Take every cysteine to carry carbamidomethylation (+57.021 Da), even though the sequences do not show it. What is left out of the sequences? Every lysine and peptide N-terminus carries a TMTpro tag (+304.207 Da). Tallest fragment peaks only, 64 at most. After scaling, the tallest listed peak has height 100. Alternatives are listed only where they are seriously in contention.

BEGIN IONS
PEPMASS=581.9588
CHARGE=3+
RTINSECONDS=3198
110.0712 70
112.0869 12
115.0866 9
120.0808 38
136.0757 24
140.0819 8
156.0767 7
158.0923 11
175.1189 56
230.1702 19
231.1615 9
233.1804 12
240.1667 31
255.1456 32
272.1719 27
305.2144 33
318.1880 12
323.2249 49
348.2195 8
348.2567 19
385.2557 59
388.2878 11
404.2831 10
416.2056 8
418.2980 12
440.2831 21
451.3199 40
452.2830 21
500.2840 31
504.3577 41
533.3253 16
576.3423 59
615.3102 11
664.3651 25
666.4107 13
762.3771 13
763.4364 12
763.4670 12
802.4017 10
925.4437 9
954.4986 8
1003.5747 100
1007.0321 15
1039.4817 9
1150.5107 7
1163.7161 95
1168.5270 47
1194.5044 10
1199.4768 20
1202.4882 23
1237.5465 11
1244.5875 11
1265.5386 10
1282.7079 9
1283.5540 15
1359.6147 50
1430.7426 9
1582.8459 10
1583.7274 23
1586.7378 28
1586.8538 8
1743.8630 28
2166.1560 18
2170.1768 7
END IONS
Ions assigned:
- 112.0869: immonium R-NH3
- 120.0808: immonium F
- 136.0757: immonium Y
- 158.0923: y1-NH3
- 175.1189: y1
- 231.1615: b1^2
- 255.1456: y2-NH3
- 272.1719: y2
- 305.2144: tag ion
- 385.2557: y3
- 500.2840: y4
- 576.3423: b2
- 615.3102: y5
- 762.3771: y6
- 802.4017: b4-NH3
- 925.4437: y7
- 1039.4817: y8
- 1150.5107: y9-H2O
- 1168.5270: y9
- 1244.5875: b7
- 1265.5386: y10-H2O
- 1283.5540: y10
- 1359.6147: b8
- 1743.8630: precursor
Candidate sequences:
  RN(+0.98)ENYFDDIPR, 99%
Modifications: deamidation on N2; Monoisotopic mass: 1742.8549 Da; Share of listed intensity explained: 41%; Cleavages seen: 10 of 10; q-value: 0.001; Neutral mass: 1742.855 Da; Order not fixed by the main ion series: none

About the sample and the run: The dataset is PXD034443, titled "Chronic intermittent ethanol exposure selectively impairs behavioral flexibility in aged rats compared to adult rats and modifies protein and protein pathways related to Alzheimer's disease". The sample was prepared from Rattus norvegicus. Hippocampus homogenized in 8 M urea/HEPES by sonication, reduced with TCEP, alkylated with iodoacetamide, trypsin digested; TMTpro labelled, fractionated, phosphopeptides enriched for phospho runs; analysed on Q Exactive HF. The protein sample was treated with trypsin for digestion. Data acquired on Q Exactive HF.